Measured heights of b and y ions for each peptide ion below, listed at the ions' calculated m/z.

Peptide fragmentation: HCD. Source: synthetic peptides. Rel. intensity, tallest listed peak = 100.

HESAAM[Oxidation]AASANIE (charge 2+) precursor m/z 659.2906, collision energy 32
"148.060","31" "y(1)"
"261.145","45" "y(2)"
"267.109","26" "b(2)"
"322.129","47" "b(6)^2+"
"354.141","6" "b(3)"
"357.647","81" "b(7)^2+"
"375.187","7" "y(3)"
"393.166","68" "b(8)^2+"
"425.178","11" "b(4)"
"436.682","37" "b(9)^2+"
"472.201","2" "b(10)^2+"
"496.215","22" "b(5)"
"529.222","9" "b(11)^2+"
"533.257","2" "y(5)"
"585.764","43" "b(12)^2+"
"643.250","51" "b(6)"
"675.331","7" "y(7)"
"714.288","60" "b(7)"
"785.325","66" "b(8)"
"872.357","29" "b(9)"
"943.394","28" "b(10)"
"1057.437","100" "b(11)"
"1170.521","2" "b(12)"

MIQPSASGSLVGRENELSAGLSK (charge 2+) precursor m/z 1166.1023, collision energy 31
"147.113","8" "y(1)"
"234.145","34" "y(2)"
"245.132","26" "b(2)"
"347.229","8" "y(3)"
"373.190","37" "b(3)"
"404.250","33" "y(4)"
"475.287","20" "y(5)"
"562.320","27" "y(6)"
"628.312","4" "b(6)"
"675.404","13" "y(7)"
"852.450","5" "y(17)^2+"
"887.968","3" "y(18)^2+"
"918.489","7" "y(9)"
"931.484","3" "y(19)^2+"
"964.481","2" "b(19)^2+"
"972.482","4" "b(10)"
"980.011","100" "y(20)^2+"
"1044.040","25" "y(21)^2+"
"1093.050","4" "b(22)^2+"
"1100.582","4" "y(22)^2+"
"1203.633","4" "y(11)"
"1260.654","22" "y(12)"
"1284.673","8" "b(13)"
"1359.723","8" "y(13)"
"1472.807","4" "y(14)"
"1527.758","4" "b(15)"
"1559.839","4" "y(15)"
"1616.860","8" "y(16)"
"1656.801","9" "b(16)"
"1703.892","12" "y(17)"
"1769.885","3" "b(17)"
"1774.929","5" "y(18)"
"1856.917","4" "b(18)"
"1861.961","5" "y(19)"
"1927.954","7" "b(19)"
"1959.014","36" "y(20)"

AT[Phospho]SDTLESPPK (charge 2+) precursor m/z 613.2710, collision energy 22
"147.113","13" "y(1)"
"244.166","19" "y(2)"
"253.058","36" "b(2)"
"341.218","100" "y(3)"
"428.250","94" "y(4)"
"455.117","13" "b(4)"
"557.293","66" "y(5)"
"670.377","31" "y(6)"
"771.425","47" "y(7)"
"798.292","13" "b(7)"
"885.324","11" "b(8)"
"886.452","35" "y(8)"
"973.484","92" "y(9)"

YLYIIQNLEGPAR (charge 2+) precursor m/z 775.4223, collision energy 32
"175.119","7" "y(1)"
"277.155","100" "b(2)"
"343.209","6" "y(3)"
"400.230","42" "y(4)"
"440.218","51" "b(3)"
"442.733","1" "y(8)^2+"
"499.275","2" "y(9)^2+"
"529.273","18" "y(5)"
"553.302","11" "b(4)"
"642.357","13" "y(6)"
"666.386","2" "b(5)"
"756.400","39" "y(7)"
"884.458","69" "y(8)"
"997.543","100" "y(9)"
"1110.627","48" "y(10)"
"1273.690","44" "y(11)"
"1386.774","2" "y(12)"

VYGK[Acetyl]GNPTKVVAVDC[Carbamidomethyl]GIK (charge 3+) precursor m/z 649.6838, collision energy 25
"147.113","5" "y(1)"
"263.139","13" "b(2)"
"431.229","11" "y(8)^2+"
"477.249","11" "y(4)"
"494.267","59" "b(9)^2+"
"543.801","65" "b(10)^2+"
"592.276","16" "y(5)"
"628.854","10" "b(12)^2+"
"691.344","45" "y(6)"
"762.381","100" "y(7)"
"842.956","42" "y(16)^2+"
"861.450","96" "y(8)"
"900.969","5" "b(17)^2+"
"924.488","19" "y(17)^2+"
"960.518","50" "y(9)"
"987.526","19" "b(9)"
"1086.594","23" "b(10)"